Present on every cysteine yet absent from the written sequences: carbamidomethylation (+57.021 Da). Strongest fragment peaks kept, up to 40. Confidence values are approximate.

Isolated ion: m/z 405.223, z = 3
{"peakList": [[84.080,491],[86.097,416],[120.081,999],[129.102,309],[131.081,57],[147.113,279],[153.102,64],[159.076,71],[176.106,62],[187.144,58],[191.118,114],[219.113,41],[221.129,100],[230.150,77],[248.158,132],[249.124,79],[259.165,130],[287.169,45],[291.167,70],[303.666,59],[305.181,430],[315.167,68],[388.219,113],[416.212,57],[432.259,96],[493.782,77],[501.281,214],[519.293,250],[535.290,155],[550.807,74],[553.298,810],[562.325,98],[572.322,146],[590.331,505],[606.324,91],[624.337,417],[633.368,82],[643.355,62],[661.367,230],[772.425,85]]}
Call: KFVGSAAFTGTK (firm)
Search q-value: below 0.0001
Protein: Uncharacterized protein (SMACR_08461, A0A8S8ZEN4)
Residues: 352-363
Taxon: Sordaria macrospora
Neutral mass: 1212.647 Da
Peak identities: imm. K-NH3 84.080; imm. F 120.081; y1-H2O 129.102; SA-CO internal 131.081; y1 147.113; SA internal 159.076; AF-CO internal 191.118; AF internal 219.113; FT-CO internal 221.129; y2-H2O 230.150; y2 248.158; FT internal 249.124; y3-H2O 287.169; y6-H2O(2+) 303.666; y3 305.181; VGSA internal 315.167; y4-H2O 388.219; b4 432.259; b5-H2O 501.281; b5 519.293; y5-H2O 535.290; y5 553.298; b6-H2O 572.322; b6 590.331; y6-H2O 606.324; y6 624.337; a7 633.368; b7-H2O 643.355; b7 661.367

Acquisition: The biological source of the sample is Sordaria macrospora. Sample conditions: strain: R19027 (wild type); genotype: wild type; genome: PRJNA391581; material: mycelium; time: 7 days; medium: BMM liquid medium; method: trypsin digestion, pH 8. Peptides were produced with trypsin as the protease.